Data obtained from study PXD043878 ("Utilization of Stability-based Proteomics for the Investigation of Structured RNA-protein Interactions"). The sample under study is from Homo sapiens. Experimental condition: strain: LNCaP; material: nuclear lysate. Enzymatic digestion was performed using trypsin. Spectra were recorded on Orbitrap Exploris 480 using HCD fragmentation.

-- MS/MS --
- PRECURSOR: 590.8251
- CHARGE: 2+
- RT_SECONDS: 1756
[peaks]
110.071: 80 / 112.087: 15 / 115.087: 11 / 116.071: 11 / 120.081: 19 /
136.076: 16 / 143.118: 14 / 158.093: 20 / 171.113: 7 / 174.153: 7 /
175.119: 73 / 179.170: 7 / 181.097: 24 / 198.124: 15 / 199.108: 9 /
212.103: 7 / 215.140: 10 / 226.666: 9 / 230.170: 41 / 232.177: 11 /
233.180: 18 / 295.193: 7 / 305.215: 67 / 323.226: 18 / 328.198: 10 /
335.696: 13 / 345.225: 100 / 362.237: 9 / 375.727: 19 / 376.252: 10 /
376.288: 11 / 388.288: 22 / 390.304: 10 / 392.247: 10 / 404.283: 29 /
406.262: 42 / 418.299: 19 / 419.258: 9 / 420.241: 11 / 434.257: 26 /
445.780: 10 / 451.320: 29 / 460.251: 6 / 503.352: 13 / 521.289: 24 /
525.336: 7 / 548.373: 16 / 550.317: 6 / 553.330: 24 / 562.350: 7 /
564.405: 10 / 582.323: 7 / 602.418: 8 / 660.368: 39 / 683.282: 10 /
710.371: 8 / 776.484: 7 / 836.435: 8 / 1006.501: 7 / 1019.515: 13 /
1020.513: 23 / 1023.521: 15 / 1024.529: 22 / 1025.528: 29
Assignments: 175.119 y1, 345.225 y3, 460.251 y4, 660.368 y6, 406.262 b1, 521.289 b2, 836.435 b5, 158.093 y1-NH3, 328.198 y3-NH3, 112.087 immonium R-NH3, 305.215 cleaved tag
Candidate: [TMTpro]-TDLSDGLR (probable, 95%)
Chemical formula: C43[13C]7H86N12[15N]2O18
Theoretical neutral mass: 1179.6420 Da
Intensity explained: 33%
Cleavages seen: 5 of 7
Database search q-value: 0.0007
Order not shown by the fragments: L3-S4, G6-L7